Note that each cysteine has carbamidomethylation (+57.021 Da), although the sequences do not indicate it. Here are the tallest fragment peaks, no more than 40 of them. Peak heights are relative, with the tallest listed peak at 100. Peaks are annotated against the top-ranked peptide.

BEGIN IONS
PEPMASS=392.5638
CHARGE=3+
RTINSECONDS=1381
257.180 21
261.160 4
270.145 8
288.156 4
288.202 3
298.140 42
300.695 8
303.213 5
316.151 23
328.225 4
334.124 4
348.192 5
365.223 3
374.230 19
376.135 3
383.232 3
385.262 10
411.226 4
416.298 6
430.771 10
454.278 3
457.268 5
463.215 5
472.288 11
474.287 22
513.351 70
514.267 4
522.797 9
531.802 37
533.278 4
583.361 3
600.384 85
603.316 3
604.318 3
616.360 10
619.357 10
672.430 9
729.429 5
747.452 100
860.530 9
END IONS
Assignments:
303.213  y2
416.298  y3
513.351  y4
257.180  y4++
600.384  y5
300.695  y5++
747.452  y6
374.230  y6++
860.530  y7
430.771  y7++
474.287  y8++
531.802  y9++
316.151  b3
583.361  y5-NH3
365.223  y6-H2O++
522.797  y9-H2O++
298.140  b3-H2O
411.226  b4-H2O
288.156  a3
261.160  int(LF)
348.192  int(SLF)
454.278  int(SPIR)
Best hit: IDSLFSPIRK
Confidence: confident
Not ruled out: none
Calculated monoisotopic mass: 1174.6710 Da
Precursor mass error: -1.2 ppm
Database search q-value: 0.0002
Source protein: DNA-directed RNA polymerase subunit alpha (rpoA, Q1D748)

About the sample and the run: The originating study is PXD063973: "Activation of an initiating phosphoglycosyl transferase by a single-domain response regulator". Sample from Myxococcus xanthus DK 1622. The sample: strain: DK1622 background; material: cells. Protease: trypsin. The spectra come from Orbitrap Exploris 480, and fragmentation was by HCD.